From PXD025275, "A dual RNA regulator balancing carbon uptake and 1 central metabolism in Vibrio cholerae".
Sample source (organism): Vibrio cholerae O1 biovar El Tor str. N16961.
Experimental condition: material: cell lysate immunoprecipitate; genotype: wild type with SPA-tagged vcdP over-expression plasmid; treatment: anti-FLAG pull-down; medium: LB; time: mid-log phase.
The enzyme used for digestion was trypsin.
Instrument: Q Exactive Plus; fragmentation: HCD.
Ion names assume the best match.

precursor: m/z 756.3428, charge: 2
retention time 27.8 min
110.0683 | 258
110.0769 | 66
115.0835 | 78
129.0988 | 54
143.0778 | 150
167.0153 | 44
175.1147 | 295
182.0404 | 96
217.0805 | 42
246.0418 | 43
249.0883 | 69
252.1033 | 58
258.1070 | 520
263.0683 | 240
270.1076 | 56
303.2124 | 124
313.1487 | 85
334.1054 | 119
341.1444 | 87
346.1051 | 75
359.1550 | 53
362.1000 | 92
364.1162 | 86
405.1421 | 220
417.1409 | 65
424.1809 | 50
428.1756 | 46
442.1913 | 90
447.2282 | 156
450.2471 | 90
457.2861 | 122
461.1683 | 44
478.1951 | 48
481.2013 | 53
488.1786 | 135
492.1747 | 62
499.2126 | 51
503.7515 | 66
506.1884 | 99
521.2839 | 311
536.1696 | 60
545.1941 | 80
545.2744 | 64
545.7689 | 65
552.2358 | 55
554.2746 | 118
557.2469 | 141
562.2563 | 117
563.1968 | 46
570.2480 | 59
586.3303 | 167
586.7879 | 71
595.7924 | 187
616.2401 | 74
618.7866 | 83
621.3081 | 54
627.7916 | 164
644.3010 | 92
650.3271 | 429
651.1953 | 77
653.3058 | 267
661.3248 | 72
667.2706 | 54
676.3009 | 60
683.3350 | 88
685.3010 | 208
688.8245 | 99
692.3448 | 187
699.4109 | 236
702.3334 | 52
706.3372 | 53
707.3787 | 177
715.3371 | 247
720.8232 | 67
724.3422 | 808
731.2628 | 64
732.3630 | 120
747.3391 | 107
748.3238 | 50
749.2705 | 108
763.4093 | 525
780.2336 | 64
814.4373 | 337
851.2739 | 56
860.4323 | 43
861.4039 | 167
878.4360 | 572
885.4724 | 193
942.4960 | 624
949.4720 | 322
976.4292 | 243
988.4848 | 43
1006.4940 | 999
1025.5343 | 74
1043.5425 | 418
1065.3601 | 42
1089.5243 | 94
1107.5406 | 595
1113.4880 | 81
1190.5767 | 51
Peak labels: y2 at 303.2124, y3 at 450.2471, y4 at 521.2839, y5 at 650.3271, y6 at 763.4093, y7 at 878.4360, y8 at 949.4720, y9 at 1006.4940, y9++ at 503.7515, y10 at 1107.5406, y10++ at 554.2746, y11++ at 627.7916, y12++ at 685.3010, y13++ at 720.8232, b3 at 258.1070, b4 at 405.1421, b5 at 506.1884, b8 at 749.2705, y4-CH4SO at 457.2861, y5-CH4SO at 586.3303, y6-CH4SO at 699.4109, y7-CH4SO at 814.4373, y7-H2O at 860.4323, y7-NH3 at 861.4039, y8-CH4SO at 885.4724, y9-CH4SO at 942.4960, y9-H2O at 988.4848, y10-CH4SO at 1043.5425, y10-H2O at 1089.5243, y10-H2O++ at 545.2744, y11-CH4SO at 1190.5767, y11-CH4SO++ at 595.7924, y11-H2O++ at 618.7866, y12-CH4SO++ at 653.3058, y12-H2O++ at 676.3009, y13-CH4SO++ at 688.8245, b4-CH4SO at 341.1444, b5-CH4SO at 442.1913, b5-H2O at 488.1786, b6-CH4SO at 499.2126, b6-H2O at 545.1941, b7-CH4SO at 570.2480, b7-H2O at 616.2401, b8-H2O at 731.2628, a5 at 478.1951, p-CH4SO++ at 724.3422, p-H2O++ at 747.3391, int. M[+15.9949]T at 249.0883, int. DM[+15.9949] at 263.0683, int. ADM[+15.9949] at 334.1054, int. DM[+15.9949]T-H2O at 346.1051, int. DM[+15.9949]T at 364.1162
Top candidate: AADM[+15.9949]TGADIEAM[+15.9949]KR
Conf.: near certain, 99%
Theoretical neutral mass: 1510.6756 Da
Source protein: Large ribosomal subunit protein uL11 (rplK, Q9KV34)
Taxon: Vibrio cholerae
Observed mass: 1510.671 Da